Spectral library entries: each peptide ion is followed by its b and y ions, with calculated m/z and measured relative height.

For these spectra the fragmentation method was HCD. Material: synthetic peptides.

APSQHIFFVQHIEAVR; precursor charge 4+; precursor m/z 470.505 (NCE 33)
169.10:161 (b2)
175.12:242 (y1)
274.19:35 (y2)
294.18:40 (y5++)
345.22:237 (y3)
362.71:461 (y6++)
426.74:110 (y7++)
474.27:1000 (y4)
476.27:295 (y8++)
499.28:371 (y12+++)
512.26:36 (b13+++)
521.25:163 (b5)
541.96:13 (y13+++)
549.81:591 (y9++)
570.97:502 (y14+++)
587.35:838 (y5)
603.32:324 (y15+++)
623.34:851 (y10++)
634.33:47 (b6)
679.88:231 (y11++)
724.41:736 (y6)
748.41:241 (y12++)
767.89:17 (b13++)
781.40:15 (b7)
852.47:405 (y7)
855.96:30 (y14++)
928.47:21 (b8)
951.54:188 (y8)
1098.61:91 (y9)
1155.59:13 (b10)
1245.67:154 (y10)
1358.76:27 (y11)

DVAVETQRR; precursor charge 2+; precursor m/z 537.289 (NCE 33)
175.12:620 (y1)
215.10:296 (b2)
286.14:368 (b3)
394.72:161 (y6++)
430.24:362 (y7++)
479.78:1000 (y8++)
689.37:161 (y5)
899.46:182 (b8)

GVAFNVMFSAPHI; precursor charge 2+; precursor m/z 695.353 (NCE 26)
228.13:389 (b3)
366.21:440 (y3)
437.25:330 (y4)
524.28:260 (y5)
617.31:221 (y11++)
671.35:383 (y6)
802.39:1000 (y7)
901.46:364 (y8)
1015.50:503 (y9)

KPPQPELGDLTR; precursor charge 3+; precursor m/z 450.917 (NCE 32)
175.12:115 (y1)
195.13:7 (y3++)
226.15:84 (b2)
274.66:50 (b5++)
276.17:129 (y2)
323.21:31 (b3)
337.70:16 (y6++)
339.18:35 (b6++)
389.25:404 (y3)
395.73:17 (b7++)
450.74:114 (y8++)
451.27:599 (b4)
504.28:198 (y4)
548.32:16 (b5)
561.30:1000 (y5)
563.30:33 (y10++)
611.82:15 (y11++)
674.38:669 (y6)
677.36:294 (b6)
790.45:28 (b7)
803.43:120 (y7)
847.47:10 (b8)
900.48:83 (y8)
962.49:12 (b9)

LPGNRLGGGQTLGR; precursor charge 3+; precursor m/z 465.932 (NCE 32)
175.12:29 (y1)
211.14:15 (b2)
223.64:5 (y4++)
232.14:35 (y2)
269.66:9 (b5++)
345.22:52 (y3)
446.27:101 (y4)
507.79:16 (y10++)
526.29:5 (b11++)
538.31:8 (b5)
564.82:82 (y11++)
574.33:15 (y5)
593.33:816 (y12++)
631.35:9 (y6)
641.85:1000 (y13++)
688.37:19 (y7)
745.40:40 (y8)
858.48:32 (y9)
1051.56:2 (b11)

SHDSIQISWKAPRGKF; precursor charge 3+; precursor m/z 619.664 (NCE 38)
166.09:219 (y1)
225.10:1000 (b2)
334.65:60 (b6++)
338.20:17 (y6++)
340.13:341 (b3)
351.20:33 (y3)
402.25:72 (y7++)
427.16:298 (b4)
495.29:34 (y8++)
507.30:36 (y4)
538.80:54 (y9++)
540.24:309 (b5)
595.35:31 (y10++)
604.36:624 (y5)
659.37:58 (y11++)
668.30:437 (b6)
675.39:953 (y6)
759.43:26 (y13++)
781.38:97 (b7)
803.49:684 (y7)
816.95:68 (y14++)
868.42:55 (b8)
989.57:346 (y8)
1076.60:541 (y9)
1189.68:160 (y10)
1317.74:51 (y11)

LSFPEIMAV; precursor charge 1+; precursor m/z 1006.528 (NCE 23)
574.29:202 (b5)
659.34:1000 (y6)
687.37:386 (b6)
806.41:194 (y7)
818.41:452 (b7)
889.45:231 (b8)

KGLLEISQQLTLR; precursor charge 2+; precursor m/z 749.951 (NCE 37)
175.12:438 (y1)
186.12:122 (b2)
288.20:150 (y2)
299.21:327 (b3)
389.25:116 (y3)
412.29:200 (b4)
502.33:109 (y4)
541.33:184 (b5)
630.39:127 (y5)
654.42:80 (b6)
741.45:117 (b7)
758.45:195 (y6)
845.48:1000 (y7)
869.51:23 (b8)
958.57:865 (y8)
997.57:39 (b9)
1087.61:994 (y9)
1200.69:665 (y10)
1313.78:129 (y11)
1370.80:511 (y12)

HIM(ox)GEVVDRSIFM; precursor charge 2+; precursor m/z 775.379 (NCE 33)
150.06:59 (y1)
251.15:1000 (b2)
297.13:107 (y2)
570.78:74 (b10++)
627.32:144 (b11++)
653.34:230 (y5)
700.85:134 (b12++)
768.37:67 (y6)
782.39:64 (b7)
867.44:157 (y7)
966.51:121 (y8)
1152.57:403 (y10)
1299.61:553 (y11)
1412.69:84 (y12)